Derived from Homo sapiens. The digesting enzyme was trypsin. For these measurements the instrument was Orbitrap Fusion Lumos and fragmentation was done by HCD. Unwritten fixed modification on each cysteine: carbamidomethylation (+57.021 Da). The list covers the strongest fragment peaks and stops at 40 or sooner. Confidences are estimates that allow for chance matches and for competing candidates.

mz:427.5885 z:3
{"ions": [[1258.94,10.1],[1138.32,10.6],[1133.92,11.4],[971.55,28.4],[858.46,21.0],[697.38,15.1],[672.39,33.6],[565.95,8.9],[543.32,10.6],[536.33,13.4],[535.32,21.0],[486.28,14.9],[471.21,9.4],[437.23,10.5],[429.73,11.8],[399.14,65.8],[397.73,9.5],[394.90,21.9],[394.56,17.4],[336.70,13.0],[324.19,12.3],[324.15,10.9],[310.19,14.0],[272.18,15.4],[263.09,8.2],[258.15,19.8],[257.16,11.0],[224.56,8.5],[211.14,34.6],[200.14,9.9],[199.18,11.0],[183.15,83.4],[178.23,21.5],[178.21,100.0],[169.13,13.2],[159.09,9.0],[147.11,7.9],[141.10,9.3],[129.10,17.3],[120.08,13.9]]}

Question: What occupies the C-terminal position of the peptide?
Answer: Lysine, K.

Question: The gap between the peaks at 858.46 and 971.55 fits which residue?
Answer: The gap comes to 113.09. The residue that fits is leucine or isoleucine (L/I), residue mass 113.08.

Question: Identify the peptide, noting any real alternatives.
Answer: VPILWHFLQK
Assignment confidence: confident, 99%

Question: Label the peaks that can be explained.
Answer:
- 147.11: y1
- 535.32: y4
- 672.39: y5
- 336.70: y5^2+
- 858.46: y6
- 429.73: y6^2+
- 971.55: y7
- 486.28: y7^2+
- 394.56: y9^3+
- 129.10: y1-18
- 257.16: y2-18
- 258.15: y2-17
- 169.13: a2
- 120.08: imm F
- 159.09: imm W
- 394.90: y9^3+ isotope